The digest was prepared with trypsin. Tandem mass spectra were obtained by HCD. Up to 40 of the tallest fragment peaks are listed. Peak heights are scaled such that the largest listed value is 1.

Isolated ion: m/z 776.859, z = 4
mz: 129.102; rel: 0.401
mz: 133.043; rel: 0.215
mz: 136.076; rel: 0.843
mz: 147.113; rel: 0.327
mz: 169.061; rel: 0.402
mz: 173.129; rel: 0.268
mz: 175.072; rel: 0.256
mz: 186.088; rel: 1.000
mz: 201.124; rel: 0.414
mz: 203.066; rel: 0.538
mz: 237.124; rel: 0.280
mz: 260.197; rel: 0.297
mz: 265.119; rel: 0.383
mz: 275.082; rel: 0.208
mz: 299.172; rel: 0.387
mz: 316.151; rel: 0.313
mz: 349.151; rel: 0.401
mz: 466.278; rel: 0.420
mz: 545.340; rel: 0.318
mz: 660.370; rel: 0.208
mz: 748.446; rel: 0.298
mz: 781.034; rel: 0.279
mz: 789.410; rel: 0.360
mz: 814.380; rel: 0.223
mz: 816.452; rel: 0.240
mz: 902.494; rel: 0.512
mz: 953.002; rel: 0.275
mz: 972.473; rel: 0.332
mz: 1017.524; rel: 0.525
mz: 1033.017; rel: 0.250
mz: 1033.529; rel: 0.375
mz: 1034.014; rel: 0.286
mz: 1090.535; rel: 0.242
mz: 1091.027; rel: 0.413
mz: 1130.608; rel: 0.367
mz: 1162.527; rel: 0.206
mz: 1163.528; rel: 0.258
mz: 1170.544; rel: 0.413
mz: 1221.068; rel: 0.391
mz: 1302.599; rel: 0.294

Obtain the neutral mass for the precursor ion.
Applying (m/z − 1.00728) × 4 yields 3103.407 Da.

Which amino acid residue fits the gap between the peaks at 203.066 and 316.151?
The separation is 113.085, consistent with leucine or isoleucine (L/I) at residue mass 113.084.

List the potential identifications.
SDIGQYTC(+57.02)DC(+57.02)GTDKTSGKLDIEDREIK
Confidence: very high, 99%

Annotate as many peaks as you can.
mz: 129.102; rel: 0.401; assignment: y1-H2O
mz: 133.043; rel: 0.215; assignment: imm(C(cam))
mz: 136.076; rel: 0.843; assignment: imm(Y)
mz: 147.113; rel: 0.327; assignment: y1
mz: 169.061; rel: 0.402; assignment: none
mz: 173.129; rel: 0.268; assignment: none
mz: 175.072; rel: 0.256; assignment: a2
mz: 186.088; rel: 1.000; assignment: GQ internal
mz: 201.124; rel: 0.414; assignment: none
mz: 203.066; rel: 0.538; assignment: b2
mz: 237.124; rel: 0.280; assignment: YT-CO internal
mz: 260.197; rel: 0.297; assignment: y2
mz: 265.119; rel: 0.383; assignment: YT internal
mz: 275.082; rel: 0.208; assignment: none
mz: 299.172; rel: 0.387; assignment: IGQ internal
mz: 316.151; rel: 0.313; assignment: b3
mz: 349.151; rel: 0.401; assignment: GQY internal
mz: 466.278; rel: 0.420; assignment: none
mz: 545.340; rel: 0.318; assignment: y4
mz: 660.370; rel: 0.208; assignment: y5
mz: 748.446; rel: 0.298; assignment: none
mz: 781.034; rel: 0.279; assignment: none
mz: 789.410; rel: 0.360; assignment: y6
mz: 814.380; rel: 0.223; assignment: y21(3+)
mz: 816.452; rel: 0.240; assignment: y14(2+)
mz: 902.494; rel: 0.512; assignment: y7
mz: 953.002; rel: 0.275; assignment: y17(2+)
mz: 972.473; rel: 0.332; assignment: none
mz: 1017.524; rel: 0.525; assignment: y8
mz: 1033.017; rel: 0.250; assignment: y18(2+)
mz: 1033.529; rel: 0.375; assignment: none
mz: 1034.014; rel: 0.286; assignment: none
mz: 1090.535; rel: 0.242; assignment: y19(2+)
mz: 1091.027; rel: 0.413; assignment: y19(2+) 13C
mz: 1130.608; rel: 0.367; assignment: y9
mz: 1162.527; rel: 0.206; assignment: none
mz: 1163.528; rel: 0.258; assignment: none
mz: 1170.544; rel: 0.413; assignment: y20(2+)
mz: 1221.068; rel: 0.391; assignment: y21(2+)
mz: 1302.599; rel: 0.294; assignment: y22(2+)

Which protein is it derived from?
Titin (TTN, Q8WZ42), residues 13009 to 13035.

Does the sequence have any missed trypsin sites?
Number missed: 3, directly after K14, K18 and R24.

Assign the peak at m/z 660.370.
The ion y5 gives the peak at m/z 660.370; it corresponds to the last 5 residues (DREIK), charge 1+.